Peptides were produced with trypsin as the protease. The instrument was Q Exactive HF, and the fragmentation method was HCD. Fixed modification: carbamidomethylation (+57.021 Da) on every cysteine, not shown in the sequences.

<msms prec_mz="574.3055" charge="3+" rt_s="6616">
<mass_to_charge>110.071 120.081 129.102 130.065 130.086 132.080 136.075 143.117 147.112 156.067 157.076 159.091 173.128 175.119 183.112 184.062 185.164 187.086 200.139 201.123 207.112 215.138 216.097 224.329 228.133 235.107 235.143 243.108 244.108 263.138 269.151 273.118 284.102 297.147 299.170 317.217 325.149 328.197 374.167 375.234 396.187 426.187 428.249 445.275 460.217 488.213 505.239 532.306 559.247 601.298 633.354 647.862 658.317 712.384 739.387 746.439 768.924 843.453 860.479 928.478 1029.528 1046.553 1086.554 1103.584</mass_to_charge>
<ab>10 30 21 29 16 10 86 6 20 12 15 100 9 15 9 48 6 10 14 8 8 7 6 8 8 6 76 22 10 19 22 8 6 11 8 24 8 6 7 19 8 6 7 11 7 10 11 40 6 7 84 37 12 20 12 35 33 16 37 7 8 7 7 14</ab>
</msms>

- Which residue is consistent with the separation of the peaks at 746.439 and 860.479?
  The distance between the peaks is 114.040, which fits the residue mass of asparagine (N), 114.043.

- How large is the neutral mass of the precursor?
  Computed: 1719.895 Da. Method: (m/z − 1.00728) × 3.

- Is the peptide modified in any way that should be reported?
  None.

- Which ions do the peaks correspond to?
  m/z 147.112: y1
m/z 317.217: y3
m/z 445.275: y4
m/z 532.306: y5
m/z 633.354: y6
m/z 746.439: y7
m/z 860.479: y8
m/z 1046.553: y9
m/z 1103.584: y10
m/z 263.138: b2
m/z 505.239: b5
m/z 129.102: y1-H2O
m/z 130.086: y1-NH3
m/z 428.249: y4-NH3
m/z 843.453: y8-NH3
m/z 1029.528: y9-NH3
m/z 1086.554: y10-NH3
m/z 488.213: b5-NH3
m/z 601.298: b6-NH3
m/z 658.317: b7-NH3
m/z 235.143: a2
m/z 200.139: int(NL-CO)
m/z 207.112: int(YA-CO)
m/z 215.138: int(LT)
m/z 216.097: int(SQ)
m/z 228.133: int(NL)
m/z 235.107: int(YA)
m/z 243.108: int(AGN)
m/z 244.108: int(GW)
m/z 273.118: int(SQG)
m/z 299.170: int(QGL)
m/z 374.167: int(TSQG)
m/z 136.075: Y immonium
m/z 159.091: W immonium

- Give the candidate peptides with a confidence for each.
  VYAGNLGWNLTSQGLK (99%)